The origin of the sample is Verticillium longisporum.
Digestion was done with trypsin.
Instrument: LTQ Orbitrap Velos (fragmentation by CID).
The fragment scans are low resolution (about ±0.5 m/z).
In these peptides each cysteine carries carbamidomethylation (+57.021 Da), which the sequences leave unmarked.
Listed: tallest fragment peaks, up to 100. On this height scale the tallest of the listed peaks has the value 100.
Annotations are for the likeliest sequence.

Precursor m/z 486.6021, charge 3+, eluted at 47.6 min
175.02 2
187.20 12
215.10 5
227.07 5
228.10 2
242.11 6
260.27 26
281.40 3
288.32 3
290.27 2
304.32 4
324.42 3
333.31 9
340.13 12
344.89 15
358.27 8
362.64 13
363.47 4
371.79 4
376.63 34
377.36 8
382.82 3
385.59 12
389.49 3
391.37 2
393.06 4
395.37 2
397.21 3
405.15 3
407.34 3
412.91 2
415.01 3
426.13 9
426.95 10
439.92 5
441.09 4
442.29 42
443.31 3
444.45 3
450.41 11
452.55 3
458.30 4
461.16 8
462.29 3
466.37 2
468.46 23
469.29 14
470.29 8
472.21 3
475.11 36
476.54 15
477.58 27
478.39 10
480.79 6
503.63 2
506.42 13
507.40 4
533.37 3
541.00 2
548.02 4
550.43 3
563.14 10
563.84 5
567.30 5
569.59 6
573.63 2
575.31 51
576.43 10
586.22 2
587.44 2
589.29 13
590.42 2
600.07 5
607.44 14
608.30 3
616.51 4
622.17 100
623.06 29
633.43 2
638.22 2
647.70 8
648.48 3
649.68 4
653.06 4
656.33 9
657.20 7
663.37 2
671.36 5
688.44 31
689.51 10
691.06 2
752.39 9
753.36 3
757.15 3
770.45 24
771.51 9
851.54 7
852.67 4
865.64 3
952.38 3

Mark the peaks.
333.31 -> y2 +WK; 461.16 -> y3 +Q; 575.31 -> y4 +N; 688.44 -> y5 +I; 344.89 -> y5^2; 851.54 -> y6 +Y; 533.37 -> y8^2 +LT; 506.42 -> b5; 607.44 -> b6 +T; 770.45 -> b7 +Y; 442.29 -> b8^2 +I; 656.33 -> b11^2 +NQW; 462.29 -> y3 M+1; 507.40 -> b5 M+1; 576.43 -> y4 M+1; 608.30 -> b6 M+1; 689.51 -> y5 M+1; 771.51 -> b7 M+1; 852.67 -> y6 M+1

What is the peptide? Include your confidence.
1. HAAILTYINQWK: 0.99

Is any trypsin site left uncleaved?
None were missed.

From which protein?
Phosphorylcholine phosphatase (HYQ45_009646, A0A8I2ZHZ7), residues 298 to 309; it is shared, with other genes numbering 1.

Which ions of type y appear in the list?
y2, y3, y4, y5, y6 and y8.